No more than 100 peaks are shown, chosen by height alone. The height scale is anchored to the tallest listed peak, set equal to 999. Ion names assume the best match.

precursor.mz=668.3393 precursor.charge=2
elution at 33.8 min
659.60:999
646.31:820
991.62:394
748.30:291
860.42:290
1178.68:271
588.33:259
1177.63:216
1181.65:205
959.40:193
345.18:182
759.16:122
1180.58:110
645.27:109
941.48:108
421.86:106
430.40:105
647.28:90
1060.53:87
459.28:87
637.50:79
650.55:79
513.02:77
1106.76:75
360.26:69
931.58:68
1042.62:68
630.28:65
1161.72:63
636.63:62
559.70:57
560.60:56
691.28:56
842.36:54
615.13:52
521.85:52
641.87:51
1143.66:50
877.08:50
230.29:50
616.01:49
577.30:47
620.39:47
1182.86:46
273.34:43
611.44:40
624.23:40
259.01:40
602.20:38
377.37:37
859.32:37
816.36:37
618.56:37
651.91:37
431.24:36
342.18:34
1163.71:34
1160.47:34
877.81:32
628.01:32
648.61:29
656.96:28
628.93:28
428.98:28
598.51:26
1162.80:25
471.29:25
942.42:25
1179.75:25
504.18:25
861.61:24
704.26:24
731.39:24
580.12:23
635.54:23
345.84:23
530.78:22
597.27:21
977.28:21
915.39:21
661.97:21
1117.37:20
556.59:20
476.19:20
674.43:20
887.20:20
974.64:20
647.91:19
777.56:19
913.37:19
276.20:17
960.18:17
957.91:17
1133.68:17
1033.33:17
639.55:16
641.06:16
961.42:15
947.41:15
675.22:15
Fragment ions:
prec-H2O 2+ 659.60
y9 991.62
y7 748.30
b6 860.42
b3 588.33
b7 959.40
b1 345.18
b4 645.27
b7-H2O 941.48
y8-H2O 2+ 430.40
b8 1060.53
b2 459.28
y3-NH3 360.26
y6 691.28
b6-H2O 842.36
y5 577.30
b6 iso1 861.61
y2 276.20
Possible identities: {"(+229.16)-DNEGNTVTTR": "confident"}
Modified residues: a TMT 6/10/11-plex tag on the N-terminus | Intensity explained: 43% | Residues the ladder does not order: T9-R10

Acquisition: Sample species: Paratrimastix pyriformis. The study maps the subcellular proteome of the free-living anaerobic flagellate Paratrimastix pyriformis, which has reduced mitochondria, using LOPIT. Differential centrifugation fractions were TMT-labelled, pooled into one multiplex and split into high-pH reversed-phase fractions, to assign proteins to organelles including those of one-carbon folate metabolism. The proteins were cleaved with trypsin. Recorded with CID fragmentation (instrument: Orbitrap Fusion). Fragment tolerance: 0.5 m/z.